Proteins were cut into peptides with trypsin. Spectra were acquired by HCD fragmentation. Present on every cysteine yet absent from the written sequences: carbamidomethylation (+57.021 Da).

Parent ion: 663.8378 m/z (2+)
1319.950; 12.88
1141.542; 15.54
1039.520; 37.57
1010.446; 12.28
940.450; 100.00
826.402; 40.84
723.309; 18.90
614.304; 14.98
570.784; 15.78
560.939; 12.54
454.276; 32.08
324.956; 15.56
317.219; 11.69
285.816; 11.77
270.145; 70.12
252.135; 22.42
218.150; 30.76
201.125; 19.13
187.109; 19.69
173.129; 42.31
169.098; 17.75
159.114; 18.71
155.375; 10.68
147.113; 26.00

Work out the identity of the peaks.
147.113: y1, 159.114: a2, 169.098: b2-H2O, 187.109: b2, 201.125: y2-NH3, 218.150: y2, 270.145: b3-H2O, 317.219: y3, 454.276: y4, 570.784: y10 2+, 614.304: y11 2+, 826.402: y7, 940.450: y8, 1010.446: b9, 1039.520: y9

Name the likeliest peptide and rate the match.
{"VSTVNNEEHVAK": 0.99}

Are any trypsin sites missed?
No, none.

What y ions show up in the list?
y1, y2, y3, y4, y7, y8, y9, y10 and y11.

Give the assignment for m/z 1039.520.
The ion y9 accounts for m/z 1039.520: the last 9 residues (VNNEEHVAK), charge 1+.